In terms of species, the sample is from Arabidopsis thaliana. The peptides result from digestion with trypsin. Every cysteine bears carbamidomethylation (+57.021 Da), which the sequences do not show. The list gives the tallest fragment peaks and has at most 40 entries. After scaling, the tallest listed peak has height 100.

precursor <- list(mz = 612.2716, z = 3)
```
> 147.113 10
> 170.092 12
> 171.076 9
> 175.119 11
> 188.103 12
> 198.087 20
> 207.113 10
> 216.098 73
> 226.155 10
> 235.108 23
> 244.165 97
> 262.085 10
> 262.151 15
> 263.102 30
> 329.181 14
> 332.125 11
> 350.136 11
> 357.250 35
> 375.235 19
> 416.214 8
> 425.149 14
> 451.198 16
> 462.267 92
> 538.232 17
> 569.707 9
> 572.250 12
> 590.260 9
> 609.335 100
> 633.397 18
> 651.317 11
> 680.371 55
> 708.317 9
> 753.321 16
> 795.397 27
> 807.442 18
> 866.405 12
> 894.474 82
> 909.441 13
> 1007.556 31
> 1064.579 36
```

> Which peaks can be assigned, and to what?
{"y(1)": 175.119, "y(2)": 262.151, "y(3)": 375.235, "y(4)": 462.267, "y(5)": 609.335, "y(6)": 680.371, "y(7)": 795.397, "y(8)": 909.441, "b(2)": 263.102, "b(3)": 350.136, "b(3)-H2O": 332.125, "a(2)": 235.108}

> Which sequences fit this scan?
FDSFNSNNNDAFSLSR
Probability correct: 99%
Not ruled out: n/a

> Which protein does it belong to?
Calcium-binding EF hand family protein (AN1_LOCUS2300, A0A654ECX6), residues 1133 to 1148 (other genes whose proteins hold it: 4).

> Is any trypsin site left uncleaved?
Missed sites: 0.